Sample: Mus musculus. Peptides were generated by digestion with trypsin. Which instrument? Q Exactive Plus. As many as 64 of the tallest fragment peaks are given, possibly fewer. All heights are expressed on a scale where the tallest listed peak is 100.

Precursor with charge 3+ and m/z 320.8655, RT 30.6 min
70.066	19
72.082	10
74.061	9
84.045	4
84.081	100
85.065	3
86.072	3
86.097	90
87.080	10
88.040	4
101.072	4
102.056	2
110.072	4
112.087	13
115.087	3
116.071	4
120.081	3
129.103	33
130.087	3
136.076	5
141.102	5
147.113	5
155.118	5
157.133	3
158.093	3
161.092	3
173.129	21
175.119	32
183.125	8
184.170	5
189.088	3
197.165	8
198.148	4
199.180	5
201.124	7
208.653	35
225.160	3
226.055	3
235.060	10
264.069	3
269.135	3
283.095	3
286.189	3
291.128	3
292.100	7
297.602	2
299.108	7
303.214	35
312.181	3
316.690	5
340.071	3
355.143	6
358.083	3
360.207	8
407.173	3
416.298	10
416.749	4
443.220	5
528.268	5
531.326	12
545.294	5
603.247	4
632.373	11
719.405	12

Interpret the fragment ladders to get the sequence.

The precursor ion at m/z 320.8655 carries charge 3+, so its neutral mass is 959.575 Da.

y-ion series, C-terminus onward, starting at 19.018 (water plus a proton):
y1 175.119: +156.101 = R
y2 303.214: +128.095 = K
y3 416.298: +113.084 = L/I
y4 531.326: +115.028 = D
y5 632.373: +101.047 = T
y6 719.405: +87.032 = S
Spacing between the final y ion and MH+: 241.18 = maybe K + L/I; order not shown

Reading, N- to C-terminus: (241.18 Da)STDLKR (unresolved stretches are given as masses). Mass does not tell L from I, so L stands for either.

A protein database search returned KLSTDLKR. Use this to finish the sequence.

KL accounts for the 241.18 gap (calc. 241.179).
Whole peptide: calculated 959.576 Da, measured 959.575.

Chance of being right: 0.99
Fragment matches: immonium T 74.06; immonium K-NH3 84.08; immonium L/I 86.10; immonium D 88.04; immonium R-NH3 112.09; y1-NH3 158.09; int ST-CO 161.09; int LS-CO 173.13; y1 175.12; int ST 189.09; int LS 201.12; y3^2+ 208.65; b2-NH3 225.16; y2-NH3 286.19; y2 303.21; y5^2+ 316.69; y6^2+ 360.21; y3 416.30; y7^2+ 416.75; b5-NH3 528.27; y4 531.33; b5 545.29; y5 632.37; y6 719.41